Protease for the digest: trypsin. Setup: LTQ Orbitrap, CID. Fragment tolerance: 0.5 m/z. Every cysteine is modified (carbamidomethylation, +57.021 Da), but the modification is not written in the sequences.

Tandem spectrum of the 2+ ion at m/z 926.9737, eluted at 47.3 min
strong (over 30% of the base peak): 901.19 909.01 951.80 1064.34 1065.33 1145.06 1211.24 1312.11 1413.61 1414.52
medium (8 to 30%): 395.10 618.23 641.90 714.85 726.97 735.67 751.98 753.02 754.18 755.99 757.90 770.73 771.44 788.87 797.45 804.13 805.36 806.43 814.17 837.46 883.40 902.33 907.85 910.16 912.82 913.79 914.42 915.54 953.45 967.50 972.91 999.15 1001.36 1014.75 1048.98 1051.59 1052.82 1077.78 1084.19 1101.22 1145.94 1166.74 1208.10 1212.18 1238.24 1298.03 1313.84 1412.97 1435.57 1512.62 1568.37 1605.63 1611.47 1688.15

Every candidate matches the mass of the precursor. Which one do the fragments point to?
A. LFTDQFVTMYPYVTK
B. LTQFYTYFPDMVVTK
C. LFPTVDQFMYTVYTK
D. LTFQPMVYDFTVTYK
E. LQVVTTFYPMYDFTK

Answer E: LQVVTTFYPMYDFTK.

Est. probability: 0.99
Marked peaks: y3 395.10; y6 804.13; y7 901.19; y8 1064.34; y9 1211.24; y10 1312.11; y11 1413.61; y12 1512.62; y13 1611.47; y13^2 806.43; b6 641.90; b13 1605.63; y7+i 902.33; y8+i 1065.33; y9+i 1212.18